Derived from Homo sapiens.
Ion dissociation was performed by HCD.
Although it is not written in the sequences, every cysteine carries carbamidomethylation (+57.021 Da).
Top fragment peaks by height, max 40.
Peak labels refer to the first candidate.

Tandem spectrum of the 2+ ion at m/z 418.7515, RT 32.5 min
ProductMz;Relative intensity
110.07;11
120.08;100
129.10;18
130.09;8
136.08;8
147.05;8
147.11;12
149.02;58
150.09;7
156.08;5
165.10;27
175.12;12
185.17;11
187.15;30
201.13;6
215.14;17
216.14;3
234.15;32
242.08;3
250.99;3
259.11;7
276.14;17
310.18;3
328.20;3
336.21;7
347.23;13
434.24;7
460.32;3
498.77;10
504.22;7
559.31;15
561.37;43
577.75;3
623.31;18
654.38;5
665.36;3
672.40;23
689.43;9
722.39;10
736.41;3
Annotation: 120.08 = imm. F, 129.10 = y1-H2O, 130.09 = y1-NH3, 147.11 = y1, 187.15 = internal TL-CO, 201.13 = internal IS, 215.14 = internal TL, 216.14 = y2-H2O, 234.15 = y2, 259.11 = b2-NH3, 276.14 = b2, 336.21 = y6-H2O^2, 347.23 = y3, 460.32 = y4, 561.37 = y5, 672.40 = y6-NH3, 689.43 = y6
Likeliest peptide: FQTLISK
Assignment confidence: high, 99%
Theoretical neutral mass: 835.4804 Da
Mass error: +9.7 ppm
Share of listed intensity explained: 59%
Bond coverage: 6 of 6
Measured neutral mass: 835.488 Da